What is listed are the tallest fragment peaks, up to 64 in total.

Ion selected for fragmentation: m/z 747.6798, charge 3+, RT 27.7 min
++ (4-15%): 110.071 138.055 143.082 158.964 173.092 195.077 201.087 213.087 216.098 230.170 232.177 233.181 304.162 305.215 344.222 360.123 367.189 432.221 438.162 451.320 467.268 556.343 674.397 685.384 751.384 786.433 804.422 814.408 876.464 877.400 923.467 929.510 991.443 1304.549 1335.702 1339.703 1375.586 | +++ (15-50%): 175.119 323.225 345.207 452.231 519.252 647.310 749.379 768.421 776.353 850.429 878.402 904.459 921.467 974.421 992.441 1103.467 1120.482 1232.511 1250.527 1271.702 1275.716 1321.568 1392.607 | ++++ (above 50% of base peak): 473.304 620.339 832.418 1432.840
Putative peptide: (+304.21)-PAM(+15.99)ETAAEENTEQSQER
P(correct): 0.98
Next best: nothing close
Monoisotopic mass: 2240.0188 Da | Precursor mass error: -0.5 ppm | Bonds covered: 14 of 16 | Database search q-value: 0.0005 | Precursor neutral mass: 2240.018 Da | Order not shown by the fragments: P1-A2, A7-E8
Peak labels: 143.082 = internal-AA; 173.092 = internal-TA; 175.119 = y1; 201.087 = internal-AE; 216.098 = internal-NT; 304.162 = y2; 305.215 = tag ion; 432.221 = y3; 473.304 = b2; 519.252 = y4; 556.343 = b3-CH4SO; 620.339 = b3; 647.310 = y5; 685.384 = b4-CH4SO; 749.379 = b4; 776.353 = y6; 786.433 = b5-CH4SO; 832.418 = b5-H2O; 850.429 = b5; 877.400 = y7; 921.467 = b6; 974.421 = y8-NH3; 991.443 = y8; 1103.467 = y9-NH3; 1120.482 = y9; 1232.511 = y10-NH3

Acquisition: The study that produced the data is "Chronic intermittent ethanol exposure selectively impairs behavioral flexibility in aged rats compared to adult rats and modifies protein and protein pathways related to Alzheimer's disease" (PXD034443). This one is from Rattus norvegicus. The sample: material: hippocampus; time: aged (70 weeks old at start); tmt mix: ethanol gavage and water gavage rats; fraction: 4. Digestion enzyme: trypsin. Acquisition instrument: Q Exactive HF.